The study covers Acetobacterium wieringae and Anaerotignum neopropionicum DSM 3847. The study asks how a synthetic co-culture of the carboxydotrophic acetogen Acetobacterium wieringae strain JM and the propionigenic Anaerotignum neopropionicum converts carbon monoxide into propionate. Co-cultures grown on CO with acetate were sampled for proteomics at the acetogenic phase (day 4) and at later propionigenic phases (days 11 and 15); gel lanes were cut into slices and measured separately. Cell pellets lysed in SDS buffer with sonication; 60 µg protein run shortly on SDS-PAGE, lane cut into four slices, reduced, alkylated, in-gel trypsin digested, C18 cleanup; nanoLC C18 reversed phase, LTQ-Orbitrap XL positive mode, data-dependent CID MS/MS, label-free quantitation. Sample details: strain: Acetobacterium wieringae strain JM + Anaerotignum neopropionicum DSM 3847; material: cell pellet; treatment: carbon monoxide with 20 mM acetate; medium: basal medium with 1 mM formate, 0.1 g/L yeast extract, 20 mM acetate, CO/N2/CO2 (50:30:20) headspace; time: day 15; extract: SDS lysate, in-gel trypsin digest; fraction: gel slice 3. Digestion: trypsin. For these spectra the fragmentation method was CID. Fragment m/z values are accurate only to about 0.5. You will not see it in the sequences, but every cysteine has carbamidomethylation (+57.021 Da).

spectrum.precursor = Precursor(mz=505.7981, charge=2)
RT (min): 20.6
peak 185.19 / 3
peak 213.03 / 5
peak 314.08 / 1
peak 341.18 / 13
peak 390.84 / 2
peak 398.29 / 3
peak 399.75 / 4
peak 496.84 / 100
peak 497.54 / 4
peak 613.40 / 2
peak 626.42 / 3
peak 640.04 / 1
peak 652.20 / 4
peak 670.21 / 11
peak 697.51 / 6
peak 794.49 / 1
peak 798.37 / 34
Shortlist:
1. VLTAEVGPPK (99%)
PTMs: none | Chemical formula: C46H79N11O14 | Precursor error: +0.8 ppm | Intensity explained: 96% | Bond coverage: 5 of 9 | Cleavage: one end was not made by the enzyme | Order not fixed by the main ion series: V1-L2, E5-V6, P8-K10
Assigned peaks: 341.18 is y3 +PPK | 398.29 is y4 +G | 626.42 is y6 +EV | 697.51 is y7 +A | 798.37 is y8 +T | 399.75 is y8²⁺ | 213.03 is b2 +VL | 613.40 is b6 | 670.21 is b7 +G | 390.84 is y8-H2O²⁺ | 652.20 is b7-H2O | 185.19 is a2 | 496.84 is precursor-H2O²⁺